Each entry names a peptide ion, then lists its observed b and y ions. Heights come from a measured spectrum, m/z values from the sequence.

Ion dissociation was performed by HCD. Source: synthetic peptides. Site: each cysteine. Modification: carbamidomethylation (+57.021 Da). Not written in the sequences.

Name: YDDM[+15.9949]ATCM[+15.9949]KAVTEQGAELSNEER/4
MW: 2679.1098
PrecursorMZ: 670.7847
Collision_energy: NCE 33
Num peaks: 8
175.119 100 y1
279.098 80 b2
304.162 58 y2
394.124 85 b3
547.247 13 y4
634.279 76 y5
747.363 96 y6
876.406 88 y7

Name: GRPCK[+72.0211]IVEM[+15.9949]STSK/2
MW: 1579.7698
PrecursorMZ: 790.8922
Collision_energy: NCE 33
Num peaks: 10
147.113 55 y1
214.130 45 b2
234.145 100 y2
335.193 51 y3
422.225 44 y4
569.260 23 y5
698.303 20 y6
797.371 16 y7
910.455 5 y8
1110.571 5 y9

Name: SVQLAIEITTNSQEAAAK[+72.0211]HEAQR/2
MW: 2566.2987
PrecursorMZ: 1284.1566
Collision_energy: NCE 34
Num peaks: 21
175.119 19 y1
187.108 23 b2
315.166 100 b3
374.215 24 y3
428.250 48 b4
499.287 62 b5
503.257 33 y4
612.372 15 b6
640.316 43 y5
741.414 16 b7
840.432 29 y6
911.469 37 y7
982.506 19 y8
1053.544 43 y9
1182.586 35 y10
1397.677 39 y12
1511.720 39 y13
1612.767 22 y14
1713.815 57 y15
1826.899 17 y16
1955.942 22 y17

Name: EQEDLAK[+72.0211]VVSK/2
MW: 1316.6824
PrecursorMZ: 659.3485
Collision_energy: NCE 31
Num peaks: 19
147.113 26 y1
234.145 55 y2
258.108 24 b2
316.703 1 y5++
333.213 40 y3
408.763 1 y7++
432.282 42 y4
443.711 2 b7++
466.277 1 y8++
502.178 1 b4
530.798 1 y9++
632.398 51 y5
686.299 2 b6
703.435 100 y6
816.519 24 y7
886.415 1 b7
931.546 32 y8
1060.589 46 y9
1084.552 1 b9

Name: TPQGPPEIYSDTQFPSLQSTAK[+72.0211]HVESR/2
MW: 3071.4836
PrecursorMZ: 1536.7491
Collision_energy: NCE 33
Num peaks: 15
175.119 18 y1
262.151 27 y2
391.194 20 y3
490.262 17 y4
627.321 39 y5
707.336 13 b7
898.474 16 y7
983.483 13 b9
1086.554 31 y9
1214.612 19 y10
1345.159 33 y23++
1373.670 20 y24++
1511.781 100 y13
1658.850 24 y14
1887.956 19 y16

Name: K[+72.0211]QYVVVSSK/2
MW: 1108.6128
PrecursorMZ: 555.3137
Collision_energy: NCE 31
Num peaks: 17
147.113 69 y1
234.145 22 y2
260.160 3 y5++
296.160 1 b4++
321.177 52 y3
329.182 65 b2
395.229 1 b6++
420.245 26 y4
492.245 28 b3
519.314 33 y5
591.314 9 b4
618.382 31 y6
690.382 14 b5
781.445 100 y7
789.451 1 b6
876.483 2 b7
909.504 19 y8

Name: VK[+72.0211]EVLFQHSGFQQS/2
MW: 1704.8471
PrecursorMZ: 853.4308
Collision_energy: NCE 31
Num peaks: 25
106.050 5 y1
234.108 20 y2
300.192 100 b2
362.167 5 y3
429.234 97 b3
458.761 1 b7++
459.707 1 y8++
509.235 7 y4
527.290 3 b8++
528.303 26 b4
566.257 1 y5
639.317 2 y11++
641.387 9 b5
672.851 2 b11++
788.455 4 b6
790.348 25 y7
918.406 6 y8
1053.573 1 b8
1065.475 25 y9
1140.605 5 b9
1178.559 17 y10
1197.626 3 b10
1277.627 10 y11
1344.695 7 b11
1472.753 4 b12

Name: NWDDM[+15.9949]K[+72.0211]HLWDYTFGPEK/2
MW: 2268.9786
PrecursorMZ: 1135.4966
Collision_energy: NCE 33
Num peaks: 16
147.113 24 y1
276.155 11 y2
301.130 19 b2
373.208 49 y3
430.230 100 y4
531.183 13 b4
577.298 56 y5
678.219 7 b5
678.346 30 y6
841.409 41 y7
956.436 32 y8
1015.394 9 b7
1128.478 16 b8
1142.515 54 y9
1255.599 30 y10
1392.658 30 y11

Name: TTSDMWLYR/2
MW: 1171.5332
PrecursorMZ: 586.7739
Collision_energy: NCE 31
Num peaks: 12
175.119 100 y1
203.103 22 b2
338.182 14 y2
405.162 2 b4
451.266 12 y3
536.202 1 b5
536.250 11 y8++
637.346 20 y4
768.386 23 y5
883.413 8 y6
970.445 50 y7
1071.493 4 y8

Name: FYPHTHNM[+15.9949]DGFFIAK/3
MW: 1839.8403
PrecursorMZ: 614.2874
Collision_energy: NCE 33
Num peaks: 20
147.113 57 y1
218.150 100 y2
311.139 31 b2
331.234 20 y3
399.213 7 y7++
478.302 15 y4
522.721 5 b8++
598.282 8 y10++
608.746 10 b10++
648.806 16 y11++
682.280 26 b11++
682.392 19 y6
717.335 27 y12++
765.862 34 y13++
797.419 18 y7
944.455 4 y8
1058.498 12 y9
1195.556 11 y10
1216.484 5 b10
1296.604 12 y11

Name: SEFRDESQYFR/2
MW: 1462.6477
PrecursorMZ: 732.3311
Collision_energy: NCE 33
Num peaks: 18
175.119 57 y1
217.082 28 b2
322.187 11 y2
364.150 2 b3
485.251 9 y3
490.209 3 b8++
520.251 8 b4
613.309 6 y4
624.294 100 y9++
635.278 17 b5
700.341 24 y5
764.321 16 b6
829.384 21 y6
851.353 7 b7
944.411 35 y7
979.412 25 b8
1142.475 22 b9
1289.543 9 b10

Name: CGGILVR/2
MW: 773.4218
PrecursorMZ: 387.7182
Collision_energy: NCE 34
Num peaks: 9
175.119 100 y1
218.059 10 b2
274.187 24 y2
275.081 20 b3
387.271 74 y3
388.165 3 b4
500.355 12 y4
557.377 36 y5
614.398 70 y6